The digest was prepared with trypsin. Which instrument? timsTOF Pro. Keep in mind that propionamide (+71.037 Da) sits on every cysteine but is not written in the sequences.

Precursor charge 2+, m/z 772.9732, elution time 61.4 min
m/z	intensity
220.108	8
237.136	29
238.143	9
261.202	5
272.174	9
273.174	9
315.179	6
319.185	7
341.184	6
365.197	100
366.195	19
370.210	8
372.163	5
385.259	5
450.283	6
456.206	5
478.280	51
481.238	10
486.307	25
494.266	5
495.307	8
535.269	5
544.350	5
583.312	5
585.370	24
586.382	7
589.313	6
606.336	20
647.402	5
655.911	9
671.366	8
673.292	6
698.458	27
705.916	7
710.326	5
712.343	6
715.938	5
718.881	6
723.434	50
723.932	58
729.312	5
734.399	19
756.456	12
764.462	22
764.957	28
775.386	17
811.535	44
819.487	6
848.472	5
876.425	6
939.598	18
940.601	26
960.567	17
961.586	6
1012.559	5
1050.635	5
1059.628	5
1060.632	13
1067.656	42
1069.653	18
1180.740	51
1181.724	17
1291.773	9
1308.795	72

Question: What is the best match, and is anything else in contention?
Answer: VHQIQQILVTLPR
Estimated probability: 0.99

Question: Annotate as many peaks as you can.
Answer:
| m/z | ion |
|---|---|
| 237.136 | b2 |
| 272.174 | y2 |
| 365.197 | b3 |
| 370.210 | internal QIQ |
| 385.259 | y3 |
| 450.283 | a4 |
| 478.280 | b4 |
| 486.307 | y4 |
| 585.370 | y5 |
| 589.313 | b5-NH3 |
| 606.336 | b5 |
| 698.458 | y6 |
| 723.434 | y12++ |
| 723.932 | y12++ 13C |
| 734.399 | b6 |
| 764.462 | precursor-NH3++ |
| 764.957 | precursor-NH3++ 13C |
| 811.535 | y7 |
| 939.598 | y8 |
| 960.567 | b8 |
| 1050.635 | y9-NH3 |
| 1059.628 | b9 |
| 1067.656 | y9 |
| 1180.740 | y10 |
| 1291.773 | y11-NH3 |
| 1308.795 | y11 |

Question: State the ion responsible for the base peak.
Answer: m/z 365.197 is identified as b3, representing the first 3 residues (VHQ), charge 1+.

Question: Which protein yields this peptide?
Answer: SLIT-ROBO Rho GTPase-activating protein 3 (SRGAP3, O43295), residues 613 to 625.